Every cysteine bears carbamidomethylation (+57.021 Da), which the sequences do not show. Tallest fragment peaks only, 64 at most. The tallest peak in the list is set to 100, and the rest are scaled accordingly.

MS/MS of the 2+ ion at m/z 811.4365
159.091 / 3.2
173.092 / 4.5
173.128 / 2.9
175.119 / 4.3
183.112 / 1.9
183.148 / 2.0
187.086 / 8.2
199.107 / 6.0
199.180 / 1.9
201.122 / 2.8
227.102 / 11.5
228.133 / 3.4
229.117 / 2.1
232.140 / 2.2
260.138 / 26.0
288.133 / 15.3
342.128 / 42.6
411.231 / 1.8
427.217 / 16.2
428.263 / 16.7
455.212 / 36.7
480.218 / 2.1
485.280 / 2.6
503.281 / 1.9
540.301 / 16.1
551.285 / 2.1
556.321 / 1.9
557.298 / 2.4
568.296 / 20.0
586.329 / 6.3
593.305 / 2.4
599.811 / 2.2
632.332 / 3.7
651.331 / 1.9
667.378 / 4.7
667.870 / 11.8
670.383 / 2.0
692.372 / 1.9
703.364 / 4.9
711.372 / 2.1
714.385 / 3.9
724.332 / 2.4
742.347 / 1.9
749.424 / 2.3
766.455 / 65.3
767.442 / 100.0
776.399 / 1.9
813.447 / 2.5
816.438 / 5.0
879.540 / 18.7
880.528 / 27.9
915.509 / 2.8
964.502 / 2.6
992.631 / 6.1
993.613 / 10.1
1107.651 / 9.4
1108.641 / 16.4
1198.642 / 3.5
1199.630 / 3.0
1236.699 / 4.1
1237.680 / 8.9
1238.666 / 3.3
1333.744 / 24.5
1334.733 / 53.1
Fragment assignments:
- 159.091: W immonium
- 175.119: y1
- 199.107: internal-PE-CO
- 201.122: internal-DI-CO
- 227.102: internal-PE
- 229.117: internal-DI
- 232.140: y2
- 260.138: a2
- 288.133: b2
- 342.128: internal-PED
- 411.231: y4-NH3
- 428.263: y4
- 455.212: internal-PEDI
- 557.298: y5
- 568.296: internal-PEDIL
- 667.870: y12++
- 670.383: y6
- 724.332: b6-H2O
- 742.347: b6
- 767.442: y7
- 880.528: y8
- 993.613: y9
- 1108.641: y10
- 1237.680: y11
- 1334.733: y12
Peptide candidates:
#1 TWPEDILPLQ[Deamidated]PVGR (0.85)
#2 TWPEDILPLQPVGR with an M+1 precursor (0.05)
A deamidated peptide is hard to tell from a heavier isotope of the unmodified one.
PTMs: deamidation on Q10; Calculated mass: 1620.8512 Da; Explained intensity: 62%; Cleavages seen: 11 of 13; Order taken from the database: T1-W2, P11-V12

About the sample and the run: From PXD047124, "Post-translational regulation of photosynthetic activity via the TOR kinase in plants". Organism of origin: Nicotiana benthamiana. The digestion used trypsin. Measured on Q Exactive (HCD).